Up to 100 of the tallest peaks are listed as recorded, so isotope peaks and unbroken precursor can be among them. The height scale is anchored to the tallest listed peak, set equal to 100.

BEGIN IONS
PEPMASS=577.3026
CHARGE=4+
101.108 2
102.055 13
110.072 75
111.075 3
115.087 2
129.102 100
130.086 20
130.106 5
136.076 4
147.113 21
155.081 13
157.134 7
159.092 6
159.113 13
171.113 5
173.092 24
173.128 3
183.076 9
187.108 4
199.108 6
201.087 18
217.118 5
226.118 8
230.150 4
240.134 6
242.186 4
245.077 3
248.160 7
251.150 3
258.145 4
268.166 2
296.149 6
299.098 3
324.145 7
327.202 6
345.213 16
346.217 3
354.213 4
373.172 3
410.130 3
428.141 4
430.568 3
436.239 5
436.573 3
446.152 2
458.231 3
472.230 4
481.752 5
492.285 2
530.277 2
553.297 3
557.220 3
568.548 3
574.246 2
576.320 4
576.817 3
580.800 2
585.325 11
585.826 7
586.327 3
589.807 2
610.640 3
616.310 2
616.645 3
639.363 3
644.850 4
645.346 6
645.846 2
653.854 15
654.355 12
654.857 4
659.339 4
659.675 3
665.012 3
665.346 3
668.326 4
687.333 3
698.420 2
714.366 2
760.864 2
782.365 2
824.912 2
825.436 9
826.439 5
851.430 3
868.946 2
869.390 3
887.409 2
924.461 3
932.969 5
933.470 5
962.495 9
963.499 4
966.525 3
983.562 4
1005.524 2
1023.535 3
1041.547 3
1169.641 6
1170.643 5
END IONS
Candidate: EAIKEDNSIHWERPQKPTK
Posterior probability: 99%
Lower-ranked matches: nothing close
Chemical formula: C101H160N30O32
Calculated mass: 2305.1815 Da
Explained intensity: 75%
Neutral mass: 2305.181 Da
Ions assigned: 147.113 [y1], 248.160 [y2], 345.213 [y3], 698.420 [y6], 983.562 [y8], 492.285 [y8^2], 1169.641 [y9], 585.325 [y9^2], 653.854 [y10^2], 436.239 [y10^3], 932.969 [y15^2], 665.012 [y16^3], 201.087 [b2], 887.409 [b8], 129.102 [y1-H2O], 130.086 [y1-NH3], 230.150 [y2-H2O], 327.202 [y3-H2O], 644.850 [y10-H2O^2], 645.346 [y10-NH3^2], 924.461 [y15-NH3^2], 183.076 [b2-H2O], 553.297 [b5-H2O], 668.326 [b6-H2O], 782.365 [b7-H2O], 102.055 [a1], 173.092 [a2], 171.113 [internal PT-CO], 199.108 [internal PT], 226.118 [internal PQ], 240.134 [internal KE-H2O], 242.186 [internal IK], 245.077 [internal ED], 251.150 [internal IH], 258.145 [internal KE], 296.149 [internal HW-CO], 324.145 [internal HW], 354.213 [internal PQK], 373.172 [internal KED], 446.152 [internal EDNS], 472.230 [internal WER], 101.108 [immonium K], 110.072 [immonium H], 159.092 [immonium W], 111.075 [immonium H isotope], 130.106 [y1-H2O isotope], 346.217 [y3 isotope], 436.573 [y10^3 isotope], 585.826 [y9^2 isotope], 586.327 [y9^2 2nd isotope], 645.846 [y10-NH3^2 isotope], 654.355 [y10^2 isotope], 654.857 [y10^2 2nd isotope], 665.346 [y16^3 isotope], 933.470 [y15^2 isotope], 1170.643 [y9 isotope]

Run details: Taxon: Rattus norvegicus. Recorded for this sample: method: nanoLC-MS/MS, data-dependent acquisition, label-free. Protease for the digest: trypsin.